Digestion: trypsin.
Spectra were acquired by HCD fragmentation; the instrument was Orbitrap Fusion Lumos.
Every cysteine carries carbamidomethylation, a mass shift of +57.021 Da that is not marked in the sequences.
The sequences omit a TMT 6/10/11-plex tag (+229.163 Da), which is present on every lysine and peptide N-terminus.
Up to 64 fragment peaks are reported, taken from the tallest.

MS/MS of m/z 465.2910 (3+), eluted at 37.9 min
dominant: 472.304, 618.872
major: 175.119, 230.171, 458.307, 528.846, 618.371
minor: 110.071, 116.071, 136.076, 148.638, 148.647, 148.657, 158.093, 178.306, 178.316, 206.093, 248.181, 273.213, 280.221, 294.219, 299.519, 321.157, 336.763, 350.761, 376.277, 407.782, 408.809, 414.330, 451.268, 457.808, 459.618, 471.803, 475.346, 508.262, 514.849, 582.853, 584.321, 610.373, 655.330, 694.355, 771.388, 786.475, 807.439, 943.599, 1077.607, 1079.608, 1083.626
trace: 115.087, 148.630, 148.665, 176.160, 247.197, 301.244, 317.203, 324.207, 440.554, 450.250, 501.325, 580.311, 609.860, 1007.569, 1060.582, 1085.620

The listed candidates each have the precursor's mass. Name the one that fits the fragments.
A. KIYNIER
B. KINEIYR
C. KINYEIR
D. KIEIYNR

Answer: B (KINEIYR).

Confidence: 99%
Peak assignments: y1 +R at 175.119 | y3 +IY at 451.268 | y4 +E at 580.311 | y5 +N at 694.355 | y6 +I at 807.439 | b1++ +K at 294.219 | b2++ +I at 350.761 | b3++ +N at 407.782 | b4 +E at 943.599 | b4++ at 472.304 | b5++ +I at 528.846 | b6++ +Y at 610.373 | y1-NH3 at 158.093 | y2-NH3 at 321.157 | prec-NH3+++ at 459.618 | imm(Y) at 136.076 | whole tag at 230.171